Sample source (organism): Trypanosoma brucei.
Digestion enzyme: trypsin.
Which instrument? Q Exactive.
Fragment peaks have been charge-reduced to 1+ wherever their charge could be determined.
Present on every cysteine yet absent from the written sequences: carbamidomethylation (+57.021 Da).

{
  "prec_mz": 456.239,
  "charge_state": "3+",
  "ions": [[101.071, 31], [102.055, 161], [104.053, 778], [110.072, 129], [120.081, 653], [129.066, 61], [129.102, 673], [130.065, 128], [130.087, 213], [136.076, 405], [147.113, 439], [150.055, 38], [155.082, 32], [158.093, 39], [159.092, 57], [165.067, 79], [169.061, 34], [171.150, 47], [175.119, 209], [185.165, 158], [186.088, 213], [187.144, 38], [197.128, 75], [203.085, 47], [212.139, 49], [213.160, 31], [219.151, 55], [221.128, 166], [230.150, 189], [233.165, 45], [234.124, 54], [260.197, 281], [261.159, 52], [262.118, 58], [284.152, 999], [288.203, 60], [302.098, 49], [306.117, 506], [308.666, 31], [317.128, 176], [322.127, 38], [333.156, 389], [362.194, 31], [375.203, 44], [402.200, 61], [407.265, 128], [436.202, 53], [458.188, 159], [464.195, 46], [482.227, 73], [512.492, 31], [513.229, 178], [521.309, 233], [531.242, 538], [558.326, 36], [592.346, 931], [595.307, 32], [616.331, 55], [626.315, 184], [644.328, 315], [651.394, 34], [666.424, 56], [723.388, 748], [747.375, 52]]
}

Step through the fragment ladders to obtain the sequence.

The neutral mass calculated from the precursor m/z 456.239 and charge 3+ is 1365.695 Da.

For the y series, read from the C-terminus and start from water plus a proton (19.018):
y1 147.113: +128.095 = K
y2 260.197: +113.084 = L/I
y3 407.265: +147.068 = F
y4 521.309: +114.044 = N
y5 592.346: +71.037 = A
y6 723.388: +131.042 = M
The last y ion falls 643.31 short of MH+, which corresponds to a stretch that the mass alone does not identify

b series, reading in from the N-terminus, initial value a proton (1.007):
b2 230.150: +229.143 = perhaps K + T (order unknown)
b4 402.200: +172.050 = perhaps D + G (order unknown)
b5 531.242: +129.042 = E
b6 644.328: +113.086 = L/I

Combined: [229.143][172.050]ELMANFLK. These steps give only the mass of each gap. L stands for leucine or isoleucine, which have the same mass.

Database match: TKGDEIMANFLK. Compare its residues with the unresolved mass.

TK weighs 229.143, for the gap of 229.143.
GD weighs 172.048, for the gap of 172.050.
Total: 1365.696 Da calculated, 1365.695 Da from the precursor.

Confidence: 0.99
Peak labels:
ion	m/z
y1 +K	147.113
y2 +L	260.197
y3 +F	407.265
y4 +N	521.309
y4^2	261.159
y5 +A	592.346
y6 +M	723.388
y6^2	362.194
b2 +TK	230.150
b4 +GD	402.200
b5 +E	531.242
b6 +I	644.328
y1-18	129.102
y1-17	130.087
b2-18	212.139
b5-18	513.229
b6-18	626.315
a6	616.331
int(AN-28)	158.093
int(AN)	186.088
int(MA)	203.085
int(NF-28)	234.124
int(NF)	262.118
int(GDE)	302.098
int(MAN)	317.128
int(ANF)	333.156
int(NFL)	375.203
int(MANF)	464.195
imm(E)	102.055
imm(M)	104.053
imm(F)	120.081